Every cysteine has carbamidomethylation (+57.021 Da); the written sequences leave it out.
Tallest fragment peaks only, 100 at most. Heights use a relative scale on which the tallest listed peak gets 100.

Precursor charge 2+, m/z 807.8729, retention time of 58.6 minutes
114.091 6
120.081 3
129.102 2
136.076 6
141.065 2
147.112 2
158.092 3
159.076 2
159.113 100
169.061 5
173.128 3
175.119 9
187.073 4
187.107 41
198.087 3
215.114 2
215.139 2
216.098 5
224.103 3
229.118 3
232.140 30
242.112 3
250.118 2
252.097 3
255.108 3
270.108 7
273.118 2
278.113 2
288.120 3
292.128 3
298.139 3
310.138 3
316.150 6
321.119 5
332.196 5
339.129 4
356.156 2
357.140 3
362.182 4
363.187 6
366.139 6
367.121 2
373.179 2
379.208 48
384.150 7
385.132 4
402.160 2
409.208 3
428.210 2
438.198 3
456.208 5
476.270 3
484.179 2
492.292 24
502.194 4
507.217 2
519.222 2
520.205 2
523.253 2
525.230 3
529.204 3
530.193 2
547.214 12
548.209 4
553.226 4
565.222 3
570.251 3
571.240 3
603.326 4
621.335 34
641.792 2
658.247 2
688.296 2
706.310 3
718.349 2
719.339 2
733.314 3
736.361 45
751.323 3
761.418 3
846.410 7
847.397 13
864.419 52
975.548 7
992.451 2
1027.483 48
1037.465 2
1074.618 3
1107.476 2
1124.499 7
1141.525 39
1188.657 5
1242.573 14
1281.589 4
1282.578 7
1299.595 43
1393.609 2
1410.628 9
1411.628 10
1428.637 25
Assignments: 159.113 a2; 864.419 y7; 379.208 y3; 1027.483 y8; 736.361 y6; 1299.595 y11; 187.107 b2; 1141.525 y9; 621.335 y5; 232.140 y2; 1428.637 y12; 492.292 y4; 1242.573 y10; 847.397 y7-NH3; 1411.628 y12-H2O 13C; 1410.628 y12-H2O; 175.119 y1; 846.410 y7-H2O; 270.108 internal EGT-H2O; 1124.499 y9-NH3; 1282.578 y11-NH3; 316.150 b3; 136.076 imm. Y; 456.208 b5-H2O; 216.098 internal TN; 603.326 y5-H2O; 1281.589 y11-H2O; 362.182 y3-NH3; 120.081 imm. F; 298.139 b3-H2O; 571.240 b6-NH3; 706.310 y12-NH3²⁺; 158.092 y1-NH3; 570.251 b6-H2O; 288.120 internal EGT; 751.323 b7; 292.128 internal YQ; 733.314 b7-H2O; 229.118 internal VE; 198.087 internal TN-H2O; 255.108 internal GTN-H2O; 507.217 internal TNYQ; 718.349 y6-H2O; 250.118 internal NY-CO; 641.792 y11-NH3²⁺; 273.118 internal GTN; 215.114 y2-NH3; 278.113 internal NY; 402.160 internal EGTN; 141.065 internal GT-H2O; 719.339 y6-NH3; 159.076 internal GT
Proposed peptide: SVEGTNYQDEIFGR
Estimated confidence: 99%
Other candidates: none in contention
Modified residues: none; Calculated mass: 1613.7322 Da; Mass error: -0.6 ppm; Explained intensity: 81%; Protein: Outer membrane protein (PBR_0606, D8DZK0); Location: 270-283; Species: Segatella baroniae; Order not shown by the fragments: S1-V2
Further peaks fit a co-eluting peptide: EPTVNVTIQNTISAK [z=2] - 147.112 y1; 761.418 y7; 975.548 y9; 1074.618 y10; 1188.657 y11

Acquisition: The sample was sourced from Segatella baroniae B14. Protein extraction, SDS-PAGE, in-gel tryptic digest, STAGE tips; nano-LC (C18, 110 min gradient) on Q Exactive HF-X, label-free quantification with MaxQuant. Sample details: strain: B14; material: cells; medium: M2-B. Enzymatic digestion was performed using trypsin. Dissociation method: HCD.